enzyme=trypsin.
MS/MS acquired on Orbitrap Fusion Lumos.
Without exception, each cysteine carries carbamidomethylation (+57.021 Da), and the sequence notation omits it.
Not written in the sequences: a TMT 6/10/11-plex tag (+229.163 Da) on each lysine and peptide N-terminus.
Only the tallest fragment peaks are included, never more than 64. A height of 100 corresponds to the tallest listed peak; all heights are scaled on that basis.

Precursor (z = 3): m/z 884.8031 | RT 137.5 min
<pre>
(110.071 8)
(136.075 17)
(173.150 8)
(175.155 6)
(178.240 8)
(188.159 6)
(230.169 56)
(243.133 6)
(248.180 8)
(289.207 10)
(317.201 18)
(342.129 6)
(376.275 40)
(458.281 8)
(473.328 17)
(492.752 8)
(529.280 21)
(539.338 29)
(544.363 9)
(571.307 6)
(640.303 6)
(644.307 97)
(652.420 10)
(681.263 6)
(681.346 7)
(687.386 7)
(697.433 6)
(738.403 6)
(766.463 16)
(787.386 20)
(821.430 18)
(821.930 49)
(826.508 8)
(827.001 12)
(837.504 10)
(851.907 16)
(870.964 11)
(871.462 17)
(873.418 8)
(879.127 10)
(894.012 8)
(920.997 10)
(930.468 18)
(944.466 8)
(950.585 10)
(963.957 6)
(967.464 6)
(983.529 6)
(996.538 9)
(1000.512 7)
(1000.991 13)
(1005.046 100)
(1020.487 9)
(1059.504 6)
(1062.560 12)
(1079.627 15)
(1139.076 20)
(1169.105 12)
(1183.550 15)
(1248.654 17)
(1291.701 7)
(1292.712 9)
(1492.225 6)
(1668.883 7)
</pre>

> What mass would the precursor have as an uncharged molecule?
2651.387 Da; that is (m/z − 1.00728) times 3.

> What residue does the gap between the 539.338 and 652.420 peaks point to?
That is a gap of 113.082, so it matches leucine or isoleucine (L/I) (residue mass 113.084).

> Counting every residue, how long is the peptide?
19 residues.

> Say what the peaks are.
| m/z | ion |
|---|---|
| 136.08 | immonium Y |
| 230.17 | tag ion |
| 243.13 | int EL |
| 289.21 | a1 |
| 317.20 | b1 |
| 342.13 | int PDE |
| 376.28 | y1 |
| 492.75 | b7 2+ |
| 529.28 | b3 |
| 539.34 | y2 |
| 644.31 | b4 |
| 652.42 | y3 |
| 681.35 | b10 2+ |
| 766.46 | y4 |
| 787.39 | b12 2+ |
| 837.50 | y5 |
| 851.91 | b13 2+ |
| 879.13 | parent-NH3 3+ |
| 950.59 | y6 |
| 967.46 | b7-NH3 |
| 996.54 | y15-NH3 2+ |
| 1000.99 | b16 2+ |
| 1005.05 | y15 2+ |
| 1062.56 | y16 2+ |
| 1079.63 | y7 |
| 1291.70 | y9 |
| 1292.71 | y9 M+1 |

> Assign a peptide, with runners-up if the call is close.
SPDDPSRYITPDELANLYK
Confidence: confident